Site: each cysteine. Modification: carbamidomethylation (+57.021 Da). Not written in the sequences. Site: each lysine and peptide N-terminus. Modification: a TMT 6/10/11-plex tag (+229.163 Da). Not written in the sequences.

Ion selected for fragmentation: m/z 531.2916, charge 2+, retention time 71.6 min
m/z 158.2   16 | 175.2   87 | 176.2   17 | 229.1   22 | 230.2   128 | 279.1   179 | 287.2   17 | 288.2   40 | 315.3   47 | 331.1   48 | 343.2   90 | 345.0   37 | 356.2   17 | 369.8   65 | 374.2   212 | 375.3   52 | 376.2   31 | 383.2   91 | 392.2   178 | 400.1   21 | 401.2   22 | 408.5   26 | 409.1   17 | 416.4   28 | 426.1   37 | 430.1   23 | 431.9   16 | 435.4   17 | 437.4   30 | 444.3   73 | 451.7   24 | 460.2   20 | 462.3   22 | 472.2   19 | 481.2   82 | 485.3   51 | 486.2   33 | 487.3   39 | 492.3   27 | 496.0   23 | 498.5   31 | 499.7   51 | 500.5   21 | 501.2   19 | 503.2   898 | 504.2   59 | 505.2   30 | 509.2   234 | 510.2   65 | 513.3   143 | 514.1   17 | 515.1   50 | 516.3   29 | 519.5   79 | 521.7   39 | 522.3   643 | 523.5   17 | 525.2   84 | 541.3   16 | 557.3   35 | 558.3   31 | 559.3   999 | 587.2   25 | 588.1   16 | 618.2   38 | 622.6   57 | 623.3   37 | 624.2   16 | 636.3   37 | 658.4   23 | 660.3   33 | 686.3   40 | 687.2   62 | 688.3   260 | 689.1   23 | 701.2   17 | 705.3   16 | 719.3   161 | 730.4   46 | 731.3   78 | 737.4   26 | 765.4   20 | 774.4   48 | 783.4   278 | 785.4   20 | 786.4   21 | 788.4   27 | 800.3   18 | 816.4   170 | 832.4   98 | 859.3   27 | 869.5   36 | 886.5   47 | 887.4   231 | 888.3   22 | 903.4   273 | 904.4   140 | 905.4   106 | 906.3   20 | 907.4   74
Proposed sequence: LTDEQAR, near certain, 99%
Modifications: only the fixed ones
Elemental formula: C41[13C]4H77N12[15N]O16
Theoretical neutral mass: 1060.5716 Da
Intensity explained: 51%
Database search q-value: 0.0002
Observed mass: 1060.569 Da
Order not shown by the fragments: none
Peak annotations:
559.3: b(3)
503.2: y(4)
522.3: p-H2O++
688.3: b(4)
887.4: b(6)
374.2: y(3)
816.4: b(5)
719.3: y(6)
343.2: b(1)
175.2: y(1)
444.3: b(2)
504.2: y(4) isotope
375.3: y(3) isotope
485.3: y(4)-H2O
315.3: a(1)
618.2: y(5)
869.5: b(6)-H2O
660.3: a(4)
788.4: a(5)
689.1: b(4) isotope
888.3: b(6) isotope

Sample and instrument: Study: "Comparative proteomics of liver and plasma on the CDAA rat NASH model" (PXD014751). The sample was sourced from Rattus norvegicus. Recorded for this sample: strain: Han Wistar (RjHan:WI); time: 12 weeks on diet; diet: CDAA and CSAA animals mixed in one TMT plex. Protein cleavage by trypsin. Precursors were fragmented using CID; instrument: Orbitrap Fusion Lumos. The fragment scans are low resolution (about ±0.5 m/z).